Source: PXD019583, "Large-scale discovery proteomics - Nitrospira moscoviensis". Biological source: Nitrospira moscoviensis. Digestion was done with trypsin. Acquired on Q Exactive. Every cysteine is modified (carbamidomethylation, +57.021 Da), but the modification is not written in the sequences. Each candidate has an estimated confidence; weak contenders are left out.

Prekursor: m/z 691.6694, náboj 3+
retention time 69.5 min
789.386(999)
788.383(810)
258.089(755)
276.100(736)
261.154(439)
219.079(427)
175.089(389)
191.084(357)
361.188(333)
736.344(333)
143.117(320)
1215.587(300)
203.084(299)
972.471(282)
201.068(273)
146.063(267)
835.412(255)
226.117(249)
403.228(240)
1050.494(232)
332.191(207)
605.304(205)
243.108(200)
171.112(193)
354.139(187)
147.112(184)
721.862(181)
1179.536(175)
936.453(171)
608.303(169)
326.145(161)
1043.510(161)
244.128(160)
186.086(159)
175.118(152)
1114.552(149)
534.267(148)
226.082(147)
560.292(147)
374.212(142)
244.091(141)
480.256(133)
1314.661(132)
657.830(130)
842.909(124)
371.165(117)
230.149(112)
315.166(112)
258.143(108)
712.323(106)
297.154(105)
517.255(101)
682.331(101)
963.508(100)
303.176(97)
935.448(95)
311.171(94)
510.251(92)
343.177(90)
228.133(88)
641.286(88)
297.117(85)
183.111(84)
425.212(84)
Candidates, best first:
1) MSGLGGQGAVTAAHVMAMAANK (99%)
Modifications: none | Calculated mass: 2071.9965 Da | Precursor mass error: -4.9 ppm | Explained intensity: 53% | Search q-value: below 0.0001 | Protein match: Pyruvate:ferredoxin oxidoreductase gamma subunit (porC, A0A0K2G9G6) | Organism: Nitrospira moscoviensis | Order not fixed by the main ion series: M1-S2, G5-Q7, G8-A9
Interpreted peaks: y_1 (147.112); y_2 (261.154); y_3 (332.191); y_4 (403.228); y_5 (534.267); y_6 (605.304); y_7 (736.344); y_8 (835.412); y_9 (972.471); y_10 (1043.510); y_11 (1114.552); y_12 (1215.587); y_12(2+) (608.303); y_13 (1314.661); y_13(2+) (657.830); y_15(2+) (721.862); y_18(2+) (842.909); b_2 (219.079); b_3 (276.100); y_2-NH3 (244.128); y_3-NH3 (315.166); b_2-H2O (201.068); b_3-H2O (258.089); a_2 (191.084); internal GL-CO (143.117); internal GL (171.112); internal GQ (186.086); internal GLG (228.133); internal GGQ (243.108); internal SGL (258.143)
Probable co-eluting peptide: AMENFPMWAGAR/2 at m/z 690.81, with y_1 (175.118); b_2 (203.084); y_3 (303.176); y_4 (374.212); y_5 (560.292); y_7 (788.383); y_8 (935.448)